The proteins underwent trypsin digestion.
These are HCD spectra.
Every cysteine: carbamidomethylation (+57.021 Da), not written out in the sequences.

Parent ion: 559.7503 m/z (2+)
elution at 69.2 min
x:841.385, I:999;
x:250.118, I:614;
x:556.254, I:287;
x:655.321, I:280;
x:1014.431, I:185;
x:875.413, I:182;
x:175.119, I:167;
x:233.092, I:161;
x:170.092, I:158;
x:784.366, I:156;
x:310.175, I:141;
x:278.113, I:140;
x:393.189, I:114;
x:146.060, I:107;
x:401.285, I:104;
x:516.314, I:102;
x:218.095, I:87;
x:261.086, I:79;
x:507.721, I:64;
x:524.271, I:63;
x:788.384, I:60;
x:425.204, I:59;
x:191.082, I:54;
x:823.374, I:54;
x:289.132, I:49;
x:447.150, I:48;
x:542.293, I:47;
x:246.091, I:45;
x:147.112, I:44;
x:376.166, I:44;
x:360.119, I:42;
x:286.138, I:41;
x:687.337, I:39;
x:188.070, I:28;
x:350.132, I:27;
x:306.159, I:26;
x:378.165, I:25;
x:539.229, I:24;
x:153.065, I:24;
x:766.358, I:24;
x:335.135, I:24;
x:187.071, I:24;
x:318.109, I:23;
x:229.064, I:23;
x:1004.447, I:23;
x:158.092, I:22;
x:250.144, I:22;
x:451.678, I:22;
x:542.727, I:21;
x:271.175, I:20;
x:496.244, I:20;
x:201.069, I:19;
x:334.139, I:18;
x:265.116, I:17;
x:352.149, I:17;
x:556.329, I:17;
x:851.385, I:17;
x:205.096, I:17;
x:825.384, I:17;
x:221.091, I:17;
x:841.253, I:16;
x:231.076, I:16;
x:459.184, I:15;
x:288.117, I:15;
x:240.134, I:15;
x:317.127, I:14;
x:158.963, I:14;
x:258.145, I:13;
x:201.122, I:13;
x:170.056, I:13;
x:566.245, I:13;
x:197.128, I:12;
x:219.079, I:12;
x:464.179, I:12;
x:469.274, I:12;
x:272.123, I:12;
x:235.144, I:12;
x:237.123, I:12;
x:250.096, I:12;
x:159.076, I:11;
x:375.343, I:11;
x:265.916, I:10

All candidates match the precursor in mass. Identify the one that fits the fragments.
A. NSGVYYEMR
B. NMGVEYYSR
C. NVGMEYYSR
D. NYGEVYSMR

D, peptide NYGEVYSMR. Matched fragment ions of the b and y series: 3 for A, 3 for B, 2 for C and 11 for D.

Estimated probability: 99%
Annotation:
mz,ion
158.092,y1-NH3
159.076,int(GE-CO)
175.119,y1
187.071,int(GE)
201.069,int(SM-H2O)
219.079,int(SM)
221.091,int(YG)
250.118,a2
261.086,b2-NH3
278.113,b2
286.138,int(GEV)
289.132,y2-NH3
306.159,y2
317.127,b3-H2O
318.109,b3-NH3
335.135,b3
350.132,int(YGE)
376.166,y3-NH3
393.189,y3
447.150,b4-NH3
464.179,b4
539.229,y4-NH3
556.254,y4
655.321,y5
766.358,y6-H2O
784.366,y6
823.374,y7-H2O
841.385,y7
1004.447,y8